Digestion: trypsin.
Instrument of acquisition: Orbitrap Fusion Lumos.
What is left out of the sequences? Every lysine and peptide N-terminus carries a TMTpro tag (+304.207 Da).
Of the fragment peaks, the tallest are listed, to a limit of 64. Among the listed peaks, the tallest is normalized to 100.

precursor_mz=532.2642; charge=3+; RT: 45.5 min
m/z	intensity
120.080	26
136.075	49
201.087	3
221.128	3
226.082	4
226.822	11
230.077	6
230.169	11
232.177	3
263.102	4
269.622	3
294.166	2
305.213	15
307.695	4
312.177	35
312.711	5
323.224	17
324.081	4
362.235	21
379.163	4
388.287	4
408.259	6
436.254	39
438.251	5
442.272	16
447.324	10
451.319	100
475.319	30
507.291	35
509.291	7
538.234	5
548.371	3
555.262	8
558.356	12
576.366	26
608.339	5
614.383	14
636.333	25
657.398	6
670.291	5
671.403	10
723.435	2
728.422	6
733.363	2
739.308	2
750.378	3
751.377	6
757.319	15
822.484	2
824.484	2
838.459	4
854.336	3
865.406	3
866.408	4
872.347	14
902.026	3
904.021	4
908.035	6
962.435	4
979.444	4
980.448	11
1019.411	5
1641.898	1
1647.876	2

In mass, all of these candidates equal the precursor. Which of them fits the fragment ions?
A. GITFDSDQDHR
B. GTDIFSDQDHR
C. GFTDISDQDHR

A; GITFDSDQDHR.

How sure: very high
Fragment assignments: 312.177: y2 | 475.319: b2 | 576.366: b3 | 120.080: immonium F | 362.235: b1 | 305.213: intact tag | 757.319: y6 | 872.347: y7 | 558.356: b3-H2O | 447.324: a2 | 555.262: y4 | 1019.411: y8 | 538.234: y4-NH3 | 670.291: y5 | 838.459: b5 | 379.163: y6²⁺ | 269.622: y4-NH3²⁺ | 548.371: a3 | 854.336: y7-H2O | 723.435: b4 | 294.166: y2-H2O | 739.308: y6-H2O